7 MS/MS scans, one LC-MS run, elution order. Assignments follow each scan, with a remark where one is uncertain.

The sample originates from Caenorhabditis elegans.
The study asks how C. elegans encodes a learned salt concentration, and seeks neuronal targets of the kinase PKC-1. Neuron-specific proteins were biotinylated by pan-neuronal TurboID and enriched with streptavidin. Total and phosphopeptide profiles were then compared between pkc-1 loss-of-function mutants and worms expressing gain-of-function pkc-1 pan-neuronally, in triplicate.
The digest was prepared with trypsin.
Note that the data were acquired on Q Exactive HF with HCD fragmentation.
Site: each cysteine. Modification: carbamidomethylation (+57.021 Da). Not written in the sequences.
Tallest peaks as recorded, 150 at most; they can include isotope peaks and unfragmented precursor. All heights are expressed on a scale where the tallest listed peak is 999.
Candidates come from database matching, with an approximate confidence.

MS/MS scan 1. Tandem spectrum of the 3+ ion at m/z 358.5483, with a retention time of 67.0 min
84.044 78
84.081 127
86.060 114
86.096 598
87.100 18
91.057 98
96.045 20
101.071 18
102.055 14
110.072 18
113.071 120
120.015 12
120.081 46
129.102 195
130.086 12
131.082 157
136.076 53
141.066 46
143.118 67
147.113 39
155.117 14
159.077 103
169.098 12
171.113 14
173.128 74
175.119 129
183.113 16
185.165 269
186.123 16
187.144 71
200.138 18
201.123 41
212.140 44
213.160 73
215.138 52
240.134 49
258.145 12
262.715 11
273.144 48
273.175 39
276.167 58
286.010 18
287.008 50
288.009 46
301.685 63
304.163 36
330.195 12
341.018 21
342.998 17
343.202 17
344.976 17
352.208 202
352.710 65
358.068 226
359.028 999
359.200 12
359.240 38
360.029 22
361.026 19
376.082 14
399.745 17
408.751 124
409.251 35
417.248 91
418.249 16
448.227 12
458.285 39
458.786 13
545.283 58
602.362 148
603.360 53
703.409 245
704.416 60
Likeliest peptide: GTVITGKLER
Probability: 99%
Not ruled out: none close
Modified residues: none; Theoretical neutral mass: 1072.6241 Da; Share of listed intensity explained: 54%; Observed mass: 1072.623 Da
Peak annotations:
E-H2O immonium: 84.044
K-NH3 immonium: 84.081
L/I immonium: 86.096
L/I immonium isotope: 87.100
E immonium: 102.055
a2: 131.082
b2-H2O: 141.066
b2: 159.077
int TV-CO: 173.128
y1: 175.119
int TV-H2O: 183.113
int VI-CO: 185.165
int GK: 186.123
int IT-CO: 187.144
int TV: 201.123
int VI: 213.160
int IT: 215.138
b3-H2O: 240.134
b3: 258.145
y4++: 273.175
y5++: 301.685
y2: 304.163
y6-H2O++: 343.202
y6++: 352.208
y6++ isotope: 352.710
y7-H2O++: 399.745
y7++: 408.751
y7++ isotope: 409.251
y3: 417.248
y3 isotope: 418.249
y8++: 458.285
y8++ isotope: 458.786
y5: 602.362
y6: 703.409
y6 isotope: 704.416

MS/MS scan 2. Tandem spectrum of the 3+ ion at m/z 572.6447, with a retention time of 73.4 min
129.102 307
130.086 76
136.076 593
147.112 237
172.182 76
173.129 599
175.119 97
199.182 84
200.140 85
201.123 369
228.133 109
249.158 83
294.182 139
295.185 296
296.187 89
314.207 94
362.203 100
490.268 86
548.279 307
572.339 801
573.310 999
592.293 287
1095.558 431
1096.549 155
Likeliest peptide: SILVAHPSGNIHEVSR
Probability: 90%
Not ruled out: none close
Modified residues: none; Theoretical neutral mass: 1714.9115 Da; Share of listed intensity explained: 33%; Species: Caenorhabditis elegans; Observed mass: 1714.912 Da
Peak annotations:
a2: 173.129
y1: 175.119
int NI-CO: 200.140
b2: 201.123
int NI: 228.133
b3: 314.207
y4: 490.268
y10++: 548.279
y10: 1095.558

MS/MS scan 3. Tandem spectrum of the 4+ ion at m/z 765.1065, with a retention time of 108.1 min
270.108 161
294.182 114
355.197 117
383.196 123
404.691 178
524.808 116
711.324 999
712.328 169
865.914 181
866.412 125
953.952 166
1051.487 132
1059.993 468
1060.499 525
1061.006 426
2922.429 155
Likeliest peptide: LHCTAQPMPDGLADDIEGGTVNARDEFK
Probability: 60%
Not ruled out: none close
Observed mass: 3056.397 Da
Peak annotations:
int PDG: 270.108
y2: 294.182
y6++: 383.196
b7++: 404.691
b6: 711.324
b6 isotope: 712.328
y18++: 953.952
y20-NH3++: 1051.487
y20++: 1059.993
y20++ isotope: 1060.499
y20++ 2nd isotope: 1061.006

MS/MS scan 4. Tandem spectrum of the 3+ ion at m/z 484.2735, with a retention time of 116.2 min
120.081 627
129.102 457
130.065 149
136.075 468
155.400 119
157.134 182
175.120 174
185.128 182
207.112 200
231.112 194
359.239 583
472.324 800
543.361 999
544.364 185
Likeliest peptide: EFFKNELALAIR
Probability: 90%
Not ruled out: none close
Modified residues: none; Theoretical neutral mass: 1449.7980 Da; Share of listed intensity explained: 70%; Observed mass: 1449.799 Da
Peak annotations:
F immonium: 120.081
int LA-CO: 157.134
y1: 175.120
int LA: 185.128
y3: 359.239
y4: 472.324
y5: 543.361
y5 isotope: 544.364

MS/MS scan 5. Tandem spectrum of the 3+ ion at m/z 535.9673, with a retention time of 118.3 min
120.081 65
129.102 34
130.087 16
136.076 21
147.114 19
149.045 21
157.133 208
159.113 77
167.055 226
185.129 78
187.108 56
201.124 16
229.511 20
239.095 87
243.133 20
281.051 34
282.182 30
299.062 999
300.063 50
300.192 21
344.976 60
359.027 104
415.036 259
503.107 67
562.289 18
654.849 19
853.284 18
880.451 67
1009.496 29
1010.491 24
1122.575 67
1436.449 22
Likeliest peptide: ALISVLETFQNDKK
Probability: 90%
Not ruled out: none close
Modified residues: none; Theoretical neutral mass: 1604.8774 Da; Share of listed intensity explained: 26%; Species: Caenorhabditis elegans; Observed mass: 1604.880 Da
Peak annotations:
F immonium: 120.081
y1-H2O: 129.102
y1-NH3: 130.087
y1: 147.114
a2: 157.133
b2: 185.129
y3-NH3++: 187.108
int ISV-H2O: 282.182
int ISV: 300.192
y11++: 654.849
y7: 880.451
y8: 1009.496
y8 isotope: 1010.491
y9: 1122.575

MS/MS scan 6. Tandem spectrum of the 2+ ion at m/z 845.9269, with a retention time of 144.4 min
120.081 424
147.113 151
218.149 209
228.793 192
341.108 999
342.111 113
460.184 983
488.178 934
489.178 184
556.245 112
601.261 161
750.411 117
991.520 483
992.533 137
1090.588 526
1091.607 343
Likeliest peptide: (pyro)-QDNFIVNQMSSIIAK
Probability: 90%
Not ruled out: none close
Modified residues: cyclisation to pyroglutamate on the N-terminus; Theoretical neutral mass: 1689.8396 Da; Share of listed intensity explained: 85%; Species: Caenorhabditis elegans; Observed mass: 1689.839 Da
Peak annotations:
F immonium: 120.081
y1: 147.113
y2: 218.149
b3: 341.108
b3 isotope: 342.111
a4: 460.184
b4: 488.178
b4 isotope: 489.178
b5: 601.261
y9: 991.520
y10: 1090.588

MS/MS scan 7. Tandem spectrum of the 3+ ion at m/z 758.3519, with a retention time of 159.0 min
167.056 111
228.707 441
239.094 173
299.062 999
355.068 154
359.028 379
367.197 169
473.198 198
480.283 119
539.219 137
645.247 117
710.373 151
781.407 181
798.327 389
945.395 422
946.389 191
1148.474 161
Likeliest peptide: HGMPDPYFMALTMATELYGK
Probability: 90%
Not ruled out: none close
Modified residues: none; Theoretical neutral mass: 2272.0367 Da; Share of listed intensity explained: 36%; Species: Caenorhabditis elegans; Observed mass: 2272.034 Da
Peak annotations:
y3: 367.197
b8++: 473.198
y4: 480.283
y6: 710.373
y7: 781.407
b7: 798.327
b8: 945.395